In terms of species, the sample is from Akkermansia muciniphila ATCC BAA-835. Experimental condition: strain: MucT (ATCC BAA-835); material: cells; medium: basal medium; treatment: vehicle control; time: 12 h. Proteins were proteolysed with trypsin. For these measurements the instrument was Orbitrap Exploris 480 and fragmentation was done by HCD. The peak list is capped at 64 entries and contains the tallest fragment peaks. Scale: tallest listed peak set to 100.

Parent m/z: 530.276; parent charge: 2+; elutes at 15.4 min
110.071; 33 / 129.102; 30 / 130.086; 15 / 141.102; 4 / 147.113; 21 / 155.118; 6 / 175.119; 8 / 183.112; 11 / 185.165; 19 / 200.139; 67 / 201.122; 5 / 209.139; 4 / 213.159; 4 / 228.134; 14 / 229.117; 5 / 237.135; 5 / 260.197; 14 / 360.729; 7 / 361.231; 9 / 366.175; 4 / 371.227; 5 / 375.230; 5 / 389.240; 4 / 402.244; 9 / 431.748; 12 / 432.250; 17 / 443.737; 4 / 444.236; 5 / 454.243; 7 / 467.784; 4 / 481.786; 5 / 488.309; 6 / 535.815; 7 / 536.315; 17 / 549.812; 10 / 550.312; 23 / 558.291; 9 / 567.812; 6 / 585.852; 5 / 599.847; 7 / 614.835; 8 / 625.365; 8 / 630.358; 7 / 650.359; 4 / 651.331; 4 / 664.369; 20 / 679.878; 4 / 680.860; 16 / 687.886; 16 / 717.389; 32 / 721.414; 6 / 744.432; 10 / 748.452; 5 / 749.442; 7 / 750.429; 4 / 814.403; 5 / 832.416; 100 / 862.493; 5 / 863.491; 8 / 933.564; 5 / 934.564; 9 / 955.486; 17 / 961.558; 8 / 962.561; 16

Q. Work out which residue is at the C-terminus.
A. Arginine [R].

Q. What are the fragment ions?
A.
175.119 y1 +R
402.244 y3 +QV
630.358 y5 +VE
717.389 y6 +S
832.416 y7 +D
228.134 b2 +NI
814.403 y7-H2O
200.139 a2

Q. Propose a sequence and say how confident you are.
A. {"NIDSVEQVR": "confident"}

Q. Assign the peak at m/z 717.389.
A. m/z 717.389 is labelled y6, which refers to the last 6 residues (SVEQVR), charge 1+.

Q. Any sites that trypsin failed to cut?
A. The peptide contains none.